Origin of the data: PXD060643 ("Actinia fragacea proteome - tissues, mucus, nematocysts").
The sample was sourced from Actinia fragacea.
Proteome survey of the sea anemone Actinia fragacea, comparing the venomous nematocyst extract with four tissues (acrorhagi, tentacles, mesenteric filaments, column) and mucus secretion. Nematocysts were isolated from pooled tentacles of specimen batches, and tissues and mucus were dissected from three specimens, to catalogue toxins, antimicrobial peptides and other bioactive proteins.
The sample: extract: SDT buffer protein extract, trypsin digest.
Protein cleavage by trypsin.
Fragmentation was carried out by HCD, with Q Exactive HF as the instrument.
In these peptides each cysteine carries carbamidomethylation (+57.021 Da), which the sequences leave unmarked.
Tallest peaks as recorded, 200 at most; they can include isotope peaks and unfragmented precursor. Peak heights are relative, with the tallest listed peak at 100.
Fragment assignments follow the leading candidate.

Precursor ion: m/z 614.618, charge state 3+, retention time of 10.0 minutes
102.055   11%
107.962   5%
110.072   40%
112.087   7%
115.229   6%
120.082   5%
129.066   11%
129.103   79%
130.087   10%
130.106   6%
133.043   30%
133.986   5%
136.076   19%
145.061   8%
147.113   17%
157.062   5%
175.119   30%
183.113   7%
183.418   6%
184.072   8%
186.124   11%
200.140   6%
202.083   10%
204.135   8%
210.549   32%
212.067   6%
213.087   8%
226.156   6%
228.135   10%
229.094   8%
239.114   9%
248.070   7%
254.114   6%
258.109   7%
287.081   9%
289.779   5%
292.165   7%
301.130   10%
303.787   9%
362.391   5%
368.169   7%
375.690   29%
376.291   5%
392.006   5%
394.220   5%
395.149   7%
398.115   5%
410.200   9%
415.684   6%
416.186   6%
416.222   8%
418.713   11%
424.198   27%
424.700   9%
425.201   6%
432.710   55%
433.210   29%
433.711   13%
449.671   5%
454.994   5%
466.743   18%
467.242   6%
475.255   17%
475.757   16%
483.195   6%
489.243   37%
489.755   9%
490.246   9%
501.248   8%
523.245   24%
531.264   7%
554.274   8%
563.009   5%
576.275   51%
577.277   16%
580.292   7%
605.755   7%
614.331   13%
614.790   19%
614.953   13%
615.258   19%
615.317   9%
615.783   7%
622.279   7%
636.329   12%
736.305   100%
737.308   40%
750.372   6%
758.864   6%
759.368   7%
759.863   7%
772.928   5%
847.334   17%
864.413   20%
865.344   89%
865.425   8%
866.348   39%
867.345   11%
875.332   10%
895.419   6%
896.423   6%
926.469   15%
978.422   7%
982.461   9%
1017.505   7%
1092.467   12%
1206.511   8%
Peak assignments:
736.31 y6+
865.34 y7+
432.71 b7++
576.28 y5+
737.31 y6+ isotope
110.07 imm H
866.35 y7+ isotope
489.24 y4+
133.04 imm C(cam)
175.12 y1+
375.69 b6++
433.21 b7++ isotope
424.20 b7-NH3++
523.25 b4+
864.41 b7+
847.33 y7-H2O+
577.28 y5+ isotope
433.71 b7++ 2nd isotope
636.33 b5+
1092.47 y9+
102.06 imm E
867.35 y7+ 2nd isotope
228.14 IN internal
490.25 y4+ isotope
424.70 b7-NH3++ isotope
229.09 NN internal
145.06 SG internal
1206.51 y10+
622.28 PCHIN internal
395.15 PCH internal
258.11 QE internal
112.09 imm R-NH3
978.42 y8+
248.07 CS internal
200.14 IN-CO internal
750.37 b6+
425.20 b7-NH3++ 2nd isotope
226.16 b2+
Possible identities:
1. KPCHINNLECSGQER (near certain, 99%)
Explained intensity: 56%; Cleavages seen: 10 of 14; From protein: Uncharacterized protein LOC116293538 isoform X1 (LOC116293538, A0A6P8HKE0)